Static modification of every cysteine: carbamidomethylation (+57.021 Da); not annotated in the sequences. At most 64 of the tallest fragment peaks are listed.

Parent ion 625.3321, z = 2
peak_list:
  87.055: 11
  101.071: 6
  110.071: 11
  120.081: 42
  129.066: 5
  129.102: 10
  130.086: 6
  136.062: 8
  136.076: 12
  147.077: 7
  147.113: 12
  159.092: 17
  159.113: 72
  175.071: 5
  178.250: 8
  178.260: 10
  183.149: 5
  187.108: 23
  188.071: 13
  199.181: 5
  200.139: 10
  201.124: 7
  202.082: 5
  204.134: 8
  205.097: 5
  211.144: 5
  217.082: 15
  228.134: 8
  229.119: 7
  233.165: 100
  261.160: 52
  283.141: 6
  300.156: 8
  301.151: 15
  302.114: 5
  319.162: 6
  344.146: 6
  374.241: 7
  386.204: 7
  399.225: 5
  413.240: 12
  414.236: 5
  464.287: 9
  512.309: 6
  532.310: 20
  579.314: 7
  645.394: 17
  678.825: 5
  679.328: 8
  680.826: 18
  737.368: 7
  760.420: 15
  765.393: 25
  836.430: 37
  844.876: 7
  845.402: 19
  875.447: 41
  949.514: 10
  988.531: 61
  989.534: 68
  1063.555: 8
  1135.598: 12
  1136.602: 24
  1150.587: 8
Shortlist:
- VSNLAWDFAVK (0.99)
PTMs: none
Chemical formula: C59H88N14O16
Theoretical neutral mass: 1248.6503 Da
Error: -0.5 ppm
Protein: Acyl-CoA dehydrogenase family member 10 (ACAD10, Q6JQN1)
Cleavage: one end was not made by the enzyme
Order taken from the database: F8-V10
Peak annotations: imm. N at 87.055 | imm. F at 120.081 | y(1)-H2O at 129.102 | y(1)-NH3 at 130.086 | y(1) at 147.113 | imm. W at 159.092 | a(2) at 159.113 | b(2) at 187.108 | b(3)-H2O at 283.141 | b(3) at 301.151 | int(SNLA) at 386.204 | b(4) at 414.236 | y(4) at 464.287 | y(5) at 579.314 | y(6) at 765.393 | y(7) at 836.430 | y(8) at 949.514 | y(9) at 1063.555 | y(10) at 1150.587

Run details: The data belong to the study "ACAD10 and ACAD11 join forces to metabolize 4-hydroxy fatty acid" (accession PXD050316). The sample is from Homo sapiens. Digestion enzyme: trypsin. The spectra come from Orbitrap Fusion Lumos, and fragmentation was by HCD.